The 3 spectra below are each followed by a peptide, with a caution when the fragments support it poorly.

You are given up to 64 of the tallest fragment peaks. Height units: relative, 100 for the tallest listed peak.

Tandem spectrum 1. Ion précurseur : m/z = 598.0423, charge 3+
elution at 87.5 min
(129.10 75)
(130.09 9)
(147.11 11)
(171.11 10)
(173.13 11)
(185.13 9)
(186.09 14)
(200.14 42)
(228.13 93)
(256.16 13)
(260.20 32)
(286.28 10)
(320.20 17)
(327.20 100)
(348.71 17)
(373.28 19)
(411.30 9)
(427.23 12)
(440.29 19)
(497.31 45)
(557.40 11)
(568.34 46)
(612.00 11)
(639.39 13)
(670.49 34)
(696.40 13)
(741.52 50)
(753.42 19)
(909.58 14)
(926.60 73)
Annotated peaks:
147.11,y1 +K
260.20,y2 +L
373.28,y3 +L
557.40,y5 +AL
670.49,y6 +L
741.52,y7 +A
926.60,y9 +GQ
228.13,b2 +[Carbamidomethyl]-VA
327.20,b3 +V
440.29,b4 +L
497.31,b5 +G
568.34,b6 +A
639.39,b7 +A
696.40,b8 +G
753.42,b9 +G
130.09,y1-NH3
909.58,y9-NH3
129.10,a1
200.14,a2
171.11,internal-AV
185.13,internal-AL
186.09,internal-GQ
256.16,internal-ALA
411.30,internal-LALL
Top candidate: [Carbamidomethyl]-VAVLGAAGGIGQALALLLK (confidence 75%)

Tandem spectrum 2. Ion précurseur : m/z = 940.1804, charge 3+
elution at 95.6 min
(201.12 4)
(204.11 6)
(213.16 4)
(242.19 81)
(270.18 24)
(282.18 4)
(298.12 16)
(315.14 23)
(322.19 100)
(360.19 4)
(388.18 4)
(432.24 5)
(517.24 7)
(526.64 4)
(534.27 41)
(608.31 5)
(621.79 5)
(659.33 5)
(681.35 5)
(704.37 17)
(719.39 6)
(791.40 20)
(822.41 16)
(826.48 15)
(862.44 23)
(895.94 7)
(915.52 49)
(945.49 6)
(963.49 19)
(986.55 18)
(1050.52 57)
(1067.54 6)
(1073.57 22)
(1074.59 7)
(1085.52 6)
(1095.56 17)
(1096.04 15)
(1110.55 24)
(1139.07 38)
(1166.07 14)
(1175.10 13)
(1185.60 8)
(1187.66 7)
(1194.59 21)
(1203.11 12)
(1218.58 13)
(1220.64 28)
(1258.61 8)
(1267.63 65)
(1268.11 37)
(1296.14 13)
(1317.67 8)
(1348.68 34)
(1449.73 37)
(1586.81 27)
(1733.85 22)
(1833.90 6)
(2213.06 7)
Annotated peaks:
432.24,y4
719.39,y7 +SSI
915.52,y9 +PV
986.55,y10 +A
1073.57,y11 +S
201.12,b2 +IS
1218.58,b11
Top candidate: ISWSENVSPAFVLSLLSAPVSSIVDAK via the M+2 peak (confidence 90%)
Modified residues: none; Bonds covered: 7 of 26

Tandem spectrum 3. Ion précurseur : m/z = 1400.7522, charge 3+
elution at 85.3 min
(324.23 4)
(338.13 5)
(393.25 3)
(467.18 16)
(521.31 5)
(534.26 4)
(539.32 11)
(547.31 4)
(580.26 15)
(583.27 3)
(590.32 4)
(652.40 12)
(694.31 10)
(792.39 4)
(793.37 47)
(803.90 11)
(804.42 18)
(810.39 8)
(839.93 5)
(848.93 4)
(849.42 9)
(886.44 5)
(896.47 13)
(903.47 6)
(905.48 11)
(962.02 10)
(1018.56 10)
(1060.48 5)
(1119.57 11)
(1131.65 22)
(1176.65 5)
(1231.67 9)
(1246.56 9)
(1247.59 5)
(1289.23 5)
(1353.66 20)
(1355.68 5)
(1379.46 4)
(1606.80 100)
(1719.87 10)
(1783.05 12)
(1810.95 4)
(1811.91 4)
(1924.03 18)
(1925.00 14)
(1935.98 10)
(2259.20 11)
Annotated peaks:
547.31,y5
903.47,y8 +QEV
1119.57,y10 +TD
1353.66,y12 +SF
1606.80,y15 +PGV
803.90,y15++
1719.87,y16 +I
810.39,b7
886.44,y8-NH3
338.13,b3-NH3
467.18,b4-NH3
580.26,b5-NH3
694.31,b6-NH3
792.39,b7-H2O
793.37,b7-NH3
848.93,b17-H2O++
849.42,b17-NH3++
1810.95,b18-NH3
905.48,b18-H2O++
1924.03,b19-NH3
962.02,b19-H2O++
1231.67,b24-NH3++
324.23,internal-ILP
539.32,internal-PLLSQ
583.27,internal-PEELN
652.40,internal-PLLSQI
Top candidate: QPEELNVPVIGGHSGVTILPLLSQIPGVSFTDQEVADLTK via the M+2 peak (confidence 55%)

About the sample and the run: Protease: trypsin. Recorded with HCD fragmentation (instrument: Q Exactive HF).